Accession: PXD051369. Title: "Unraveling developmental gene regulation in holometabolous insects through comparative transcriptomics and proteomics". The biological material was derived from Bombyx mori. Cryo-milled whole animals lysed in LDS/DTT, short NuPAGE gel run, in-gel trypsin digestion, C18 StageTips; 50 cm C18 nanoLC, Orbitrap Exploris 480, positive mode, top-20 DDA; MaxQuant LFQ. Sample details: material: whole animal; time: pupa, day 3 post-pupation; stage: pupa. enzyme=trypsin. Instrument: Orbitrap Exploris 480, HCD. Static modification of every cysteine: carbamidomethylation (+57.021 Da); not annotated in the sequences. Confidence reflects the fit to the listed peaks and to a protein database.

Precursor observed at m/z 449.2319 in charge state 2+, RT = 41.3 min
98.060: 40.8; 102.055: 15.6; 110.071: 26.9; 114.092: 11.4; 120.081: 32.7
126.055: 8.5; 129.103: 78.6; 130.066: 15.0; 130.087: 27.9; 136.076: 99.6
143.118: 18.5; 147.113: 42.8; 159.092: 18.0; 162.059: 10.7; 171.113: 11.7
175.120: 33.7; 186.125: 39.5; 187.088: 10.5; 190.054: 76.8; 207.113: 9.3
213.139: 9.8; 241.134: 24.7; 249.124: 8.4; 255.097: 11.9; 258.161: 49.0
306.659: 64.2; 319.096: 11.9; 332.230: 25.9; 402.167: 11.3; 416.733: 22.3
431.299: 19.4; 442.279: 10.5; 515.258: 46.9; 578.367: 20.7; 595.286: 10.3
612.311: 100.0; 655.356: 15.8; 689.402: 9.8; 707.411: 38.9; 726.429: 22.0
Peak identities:
175.120  y1 +R
515.258  y4 +PNE
612.311  y5 +P
306.659  y5^2+
249.124  y4-H2O^2+
595.286  y5-NH3
258.161  a2
102.055  imm E
159.092  imm W
Match: WVPPNER (98%)
Formula: C41H60N12O11
Precursor mass error: -1.3 ppm